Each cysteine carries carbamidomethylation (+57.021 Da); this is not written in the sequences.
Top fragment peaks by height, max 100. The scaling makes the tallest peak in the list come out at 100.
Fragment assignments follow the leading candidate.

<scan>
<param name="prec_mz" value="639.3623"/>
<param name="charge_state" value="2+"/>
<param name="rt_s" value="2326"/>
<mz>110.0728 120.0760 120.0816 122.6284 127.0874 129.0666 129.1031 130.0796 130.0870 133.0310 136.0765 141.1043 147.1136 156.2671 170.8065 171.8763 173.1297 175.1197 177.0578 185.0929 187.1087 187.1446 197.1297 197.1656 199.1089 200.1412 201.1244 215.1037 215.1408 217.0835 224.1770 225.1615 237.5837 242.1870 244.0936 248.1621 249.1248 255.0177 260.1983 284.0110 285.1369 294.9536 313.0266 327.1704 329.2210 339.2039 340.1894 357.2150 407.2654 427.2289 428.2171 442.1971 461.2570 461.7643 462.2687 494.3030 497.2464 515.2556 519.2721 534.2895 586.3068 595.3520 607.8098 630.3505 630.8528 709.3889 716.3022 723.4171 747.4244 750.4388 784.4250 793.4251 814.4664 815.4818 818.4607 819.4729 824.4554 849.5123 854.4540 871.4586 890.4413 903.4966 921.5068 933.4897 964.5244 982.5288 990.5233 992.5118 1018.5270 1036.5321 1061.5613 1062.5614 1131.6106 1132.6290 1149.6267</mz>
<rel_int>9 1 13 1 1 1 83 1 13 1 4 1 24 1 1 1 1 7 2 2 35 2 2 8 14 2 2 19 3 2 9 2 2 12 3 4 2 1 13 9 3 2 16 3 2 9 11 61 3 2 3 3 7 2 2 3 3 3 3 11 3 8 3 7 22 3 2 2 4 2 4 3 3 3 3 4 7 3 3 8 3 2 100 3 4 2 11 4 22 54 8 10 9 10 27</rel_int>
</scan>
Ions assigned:
y1 147.1136
y2 260.1983
y3 407.2654
y4 494.3030
y5 595.3520
y6 723.4171
y7 824.4554
y8 921.5068
y8 2+ 461.2570
y9 1036.5321
y10 1149.6267
b2 242.1870
b3 357.2150
b7 784.4250
b8 871.4586
b9 1018.5270
b10 1131.6106
y1-H2O 129.1031
y1-NH3 130.0870
y8-H2O 903.4966
b2-H2O 224.1770
b2-NH3 225.1615
b3-H2O 339.2039
b3-NH3 340.1894
b8-H2O 2+ 427.2289
a3 329.2210
p-H2O 2+ 630.3505
p-NH3 2+ 630.8528
PT internal 199.1089
PTQ internal 327.1704
PTQT internal 428.2171
DPTQ internal 442.1971
Imm-F 120.0816
Shortlist:
  KLDPTQTSFLK | 99%
Mods: none
Elemental formula: C58H96N14O18
Precursor error: +5.7 ppm
Share of listed intensity explained: 68%
Bonds covered: 10 of 10
Protein match: Protein NDRG2 (NDRG2, Q9UN36)
Stretches of unproven order: none

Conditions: The sample was sourced from Homo sapiens. These are HCD spectra.